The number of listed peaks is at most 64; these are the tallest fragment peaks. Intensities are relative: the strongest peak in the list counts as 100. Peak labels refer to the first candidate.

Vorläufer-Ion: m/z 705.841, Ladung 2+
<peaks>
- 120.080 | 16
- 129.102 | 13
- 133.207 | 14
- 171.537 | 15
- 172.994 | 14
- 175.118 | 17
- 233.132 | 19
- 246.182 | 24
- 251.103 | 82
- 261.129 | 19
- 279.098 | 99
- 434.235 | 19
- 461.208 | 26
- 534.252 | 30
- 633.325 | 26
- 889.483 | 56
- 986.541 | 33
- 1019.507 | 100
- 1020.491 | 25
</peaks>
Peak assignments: 1019.507 [y10+], 279.098 [b2+], 251.103 [a2+], 534.252 [y5+], 461.208 [b4-H2O+], 633.325 [y6+], 129.102 [y1-H2O+]
Putative IDs:
1. DYISDIAVSNDAK (prob. 90%)
Modified residues: none
Chemical formula: C60H95N15O24
Calculated monoisotopic mass: 1409.6674 Da
Explained intensity: 58%
Taxon: Trichoplusia ni
Observed mass: 1409.667 Da

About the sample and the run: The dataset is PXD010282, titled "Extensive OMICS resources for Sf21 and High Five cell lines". The study covers Spodoptera frugiperda and Trichoplusia ni. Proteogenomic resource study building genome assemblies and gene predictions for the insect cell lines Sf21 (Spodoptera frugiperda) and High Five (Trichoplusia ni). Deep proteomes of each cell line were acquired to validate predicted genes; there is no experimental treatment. Experimental condition: strain: High Five; material: cells; extract: tryptic peptides, high pH reversed-phase prefractionated; method: MaxQuant Andromeda peak list, HCD FTMS. The proteins underwent trypsin digestion. Peaks come from MaxQuant's processed lists, in which most multiply charged fragments are given as 1+.